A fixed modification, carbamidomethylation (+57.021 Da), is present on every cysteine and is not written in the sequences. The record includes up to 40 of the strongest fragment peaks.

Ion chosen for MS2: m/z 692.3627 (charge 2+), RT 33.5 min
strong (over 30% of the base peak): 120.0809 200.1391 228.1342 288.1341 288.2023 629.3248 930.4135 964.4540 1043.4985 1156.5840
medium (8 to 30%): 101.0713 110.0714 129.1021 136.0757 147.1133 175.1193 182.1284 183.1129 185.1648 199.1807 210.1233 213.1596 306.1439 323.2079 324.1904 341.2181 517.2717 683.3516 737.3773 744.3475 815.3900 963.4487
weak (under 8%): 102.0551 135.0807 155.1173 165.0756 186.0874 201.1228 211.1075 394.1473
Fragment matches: 629.32 -> y_5; 288.20 -> y_2; 200.14 -> a_2; 964.45 -> b_9-NH3; 930.41 -> y_8; 228.13 -> b_2; 1156.58 -> y_10; 1043.50 -> y_9; 210.12 -> b_2-H2O; 815.39 -> y_7; 175.12 -> y_1; 341.22 -> b_3; 323.21 -> b_3-H2O; 324.19 -> b_3-NH3; 737.38 -> b_7-H2O; 744.35 -> y_6; 101.07 -> a_1; 683.35 -> precursor-H2O^2; 213.16 -> internal VL; 185.16 -> internal VL-CO; 211.11 -> b_2-NH3; 102.06 -> imm. E
Best match: QVLIDADPEDIR (99%)
Modified residues: none | Formula: C59H98N16O22 | Monoisotopic mass: 1382.7042 Da | Precursor mass error: +4.8 ppm | Matched intensity: 69% | Bond coverage: 8 of 11 | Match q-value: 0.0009 | Source protein: Probable nitronate monooxygenase (HMP0721_1893, E6MIQ8) | Location: 254-265 | Neutral mass: 1382.711 Da

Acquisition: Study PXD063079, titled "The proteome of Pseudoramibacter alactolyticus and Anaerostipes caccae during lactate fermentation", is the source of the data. Species in the dataset: Anaerostipes caccae and Pseudoramibacter alactolyticus. The sample: material: cells; time: mid-exponential phase. The digest was prepared with trypsin. MS instrument: Q Exactive | fragmentation: HCD.